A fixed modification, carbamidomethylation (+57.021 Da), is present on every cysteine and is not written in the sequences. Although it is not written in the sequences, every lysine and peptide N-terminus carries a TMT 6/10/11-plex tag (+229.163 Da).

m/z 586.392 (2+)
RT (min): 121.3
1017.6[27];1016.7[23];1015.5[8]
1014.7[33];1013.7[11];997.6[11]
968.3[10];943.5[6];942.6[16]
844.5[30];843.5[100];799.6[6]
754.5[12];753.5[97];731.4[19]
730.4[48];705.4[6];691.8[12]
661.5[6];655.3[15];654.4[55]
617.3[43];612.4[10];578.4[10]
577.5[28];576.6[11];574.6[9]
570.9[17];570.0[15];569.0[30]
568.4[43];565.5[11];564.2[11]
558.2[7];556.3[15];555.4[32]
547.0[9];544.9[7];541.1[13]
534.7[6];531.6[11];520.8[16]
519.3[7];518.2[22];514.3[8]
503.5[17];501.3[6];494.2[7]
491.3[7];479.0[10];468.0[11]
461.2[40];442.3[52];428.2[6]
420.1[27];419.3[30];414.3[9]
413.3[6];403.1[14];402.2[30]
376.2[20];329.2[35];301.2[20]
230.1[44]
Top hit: VLIVVPFR
Posterior probability: 99%
Elemental formula: C55[13C]4H99N12[15N]O11
Explained intensity: 54%
Protein's organism: Homo sapiens
Precursor neutral mass: 1170.769 Da
Residues whose order the peaks leave open: P6-F7
Peak labels: 301.2 -> a1, 329.2 -> b1, 402.2 -> y3-NH3, 414.3 -> a2, 419.3 -> y3, 442.3 -> b2, 501.3 -> y4-NH3, 518.2 -> y4, 519.3 -> y4+i, 555.4 -> b3, 556.3 -> b3+i, 577.5 -> p-H2O^2, 617.3 -> y5, 654.4 -> b4, 655.3 -> b4+i, 730.4 -> y6, 731.4 -> y6+i, 753.5 -> b5, 754.5 -> b5+i, 843.5 -> y7, 844.5 -> y7+i, 997.6 -> b7

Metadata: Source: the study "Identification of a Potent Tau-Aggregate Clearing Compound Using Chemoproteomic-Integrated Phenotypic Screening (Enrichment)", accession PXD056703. This one is from Homo sapiens. The sample: strain: SH-SY5Y; material: cell lysate; extract: streptavidin enrichment of probe-labelled proteins. Proteins were cut into peptides with trypsin. The instrument in this experiment was Orbitrap Fusion Lumos; ions were fragmented by CID. Expect fragment mass errors of up to 0.5 m/z.